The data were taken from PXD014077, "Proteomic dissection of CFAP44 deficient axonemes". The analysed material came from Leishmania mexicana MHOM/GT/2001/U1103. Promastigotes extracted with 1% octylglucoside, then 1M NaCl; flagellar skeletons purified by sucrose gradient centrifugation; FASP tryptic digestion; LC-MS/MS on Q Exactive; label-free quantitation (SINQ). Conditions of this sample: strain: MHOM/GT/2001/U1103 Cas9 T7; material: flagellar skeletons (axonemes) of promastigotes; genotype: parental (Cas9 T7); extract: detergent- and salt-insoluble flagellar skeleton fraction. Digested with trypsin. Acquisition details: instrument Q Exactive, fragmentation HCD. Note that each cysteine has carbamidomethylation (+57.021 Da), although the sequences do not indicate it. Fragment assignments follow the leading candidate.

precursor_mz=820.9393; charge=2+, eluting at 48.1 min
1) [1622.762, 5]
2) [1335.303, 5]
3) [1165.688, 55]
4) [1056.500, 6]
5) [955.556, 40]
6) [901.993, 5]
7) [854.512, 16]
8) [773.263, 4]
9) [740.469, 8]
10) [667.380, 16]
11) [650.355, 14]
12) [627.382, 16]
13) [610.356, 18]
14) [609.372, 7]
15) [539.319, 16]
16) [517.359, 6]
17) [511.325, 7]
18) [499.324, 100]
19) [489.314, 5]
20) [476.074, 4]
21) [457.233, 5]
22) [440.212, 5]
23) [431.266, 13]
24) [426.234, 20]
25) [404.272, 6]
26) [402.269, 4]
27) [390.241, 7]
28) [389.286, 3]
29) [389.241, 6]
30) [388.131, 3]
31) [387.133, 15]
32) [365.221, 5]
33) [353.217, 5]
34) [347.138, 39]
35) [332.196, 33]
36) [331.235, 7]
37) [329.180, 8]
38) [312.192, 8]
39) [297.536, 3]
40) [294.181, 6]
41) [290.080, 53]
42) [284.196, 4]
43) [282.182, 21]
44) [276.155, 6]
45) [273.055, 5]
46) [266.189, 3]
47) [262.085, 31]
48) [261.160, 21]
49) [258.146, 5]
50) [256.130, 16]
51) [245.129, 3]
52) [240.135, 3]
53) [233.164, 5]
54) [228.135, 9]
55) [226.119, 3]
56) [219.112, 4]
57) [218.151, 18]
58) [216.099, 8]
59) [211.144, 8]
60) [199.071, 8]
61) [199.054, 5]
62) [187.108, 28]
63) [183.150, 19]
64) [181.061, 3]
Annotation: {"218.151": "y2", "331.235": "y3", "402.269": "y4", "499.324": "y5", "627.382": "y6", "740.469": "y7", "854.512": "y8", "955.556": "y9", "1165.688": "y11", "187.108": "b2", "347.138": "b3", "610.356": "y6-NH3", "183.150": "PI-CO internal", "211.144": "PI internal", "216.099": "TN internal", "226.119": "QP internal", "228.135": "NI internal", "262.085": "CE-CO internal", "282.182": "PAL internal", "290.080": "CE internal", "294.181": "PIT-H2O internal", "312.192": "PIT internal", "329.180": "ITN internal", "353.217": "PALA internal", "387.133": "CEP internal", "426.234": "PITN internal", "539.319": "PITNI internal", "667.380": "PITNIQ internal"}
Matches: {"SVCEPITNIQPALAK": "99%"}
Modifications: only the fixed ones
Elemental formula: C71H121N19O23S
Precursor error: +2.3 ppm
Share of listed intensity explained: 70%
Bond coverage: 11 of 14
Organism: Leishmania mexicana